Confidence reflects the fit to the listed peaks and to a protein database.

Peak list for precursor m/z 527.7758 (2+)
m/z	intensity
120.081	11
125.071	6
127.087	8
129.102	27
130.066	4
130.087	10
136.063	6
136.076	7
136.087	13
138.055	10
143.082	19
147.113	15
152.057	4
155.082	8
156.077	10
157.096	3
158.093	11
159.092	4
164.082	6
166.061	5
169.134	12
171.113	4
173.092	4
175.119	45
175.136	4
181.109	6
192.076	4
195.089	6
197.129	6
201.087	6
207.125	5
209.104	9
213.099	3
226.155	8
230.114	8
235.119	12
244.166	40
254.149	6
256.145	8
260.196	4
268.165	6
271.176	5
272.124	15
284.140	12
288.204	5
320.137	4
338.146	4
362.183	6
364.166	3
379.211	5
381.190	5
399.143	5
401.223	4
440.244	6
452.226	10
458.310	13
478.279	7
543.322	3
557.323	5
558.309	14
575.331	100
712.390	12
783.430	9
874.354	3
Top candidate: AAEAHPVGFR (very high)
Molecular formula: C47H71N15O13 | Theoretical neutral mass: 1053.5356 Da | Explained intensity: 57% | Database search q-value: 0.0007 | Protein: Formate dehydrogenase-O, major subunit (fdoG, B4F0S4) | Location: 232-241 | Protein's organism: Proteus mirabilis | Precursor neutral mass: 1053.537 Da | Cleavage: one end was not made by the enzyme | Residues the ladder does not order: G8-F9
Peak labels: {"175.119": "y1", "379.211": "y3", "478.279": "y4", "575.331": "y5", "712.390": "y6", "783.430": "y7", "143.082": "b2", "272.124": "b3", "158.093": "y1-NH3", "362.183": "y3-NH3", "558.309": "y5-NH3", "125.071": "b2-H2O", "129.102": "internal VG-CO", "157.096": "internal VG", "169.134": "internal PV-CO", "173.092": "internal AE-CO", "181.109": "internal AH-CO", "197.129": "internal PV", "201.087": "internal AE", "207.125": "internal HP-CO", "209.104": "internal AH", "235.119": "internal HP", "254.149": "internal PVG", "320.137": "internal EAH-H2O", "338.146": "internal EAH", "120.081": "imm. F"}

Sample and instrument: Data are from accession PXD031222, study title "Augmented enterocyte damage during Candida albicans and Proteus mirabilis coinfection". The study's record names Candida albicans and Proteus mirabilis HI4320. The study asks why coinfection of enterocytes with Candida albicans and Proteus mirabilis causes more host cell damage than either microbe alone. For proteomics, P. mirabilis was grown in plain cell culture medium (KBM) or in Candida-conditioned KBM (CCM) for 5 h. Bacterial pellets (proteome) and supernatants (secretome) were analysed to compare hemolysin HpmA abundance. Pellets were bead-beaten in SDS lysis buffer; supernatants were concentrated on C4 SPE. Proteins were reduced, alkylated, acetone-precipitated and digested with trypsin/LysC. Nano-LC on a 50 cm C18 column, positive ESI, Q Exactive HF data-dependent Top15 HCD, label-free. Protease: trypsin. Spectra were acquired on Q Exactive HF.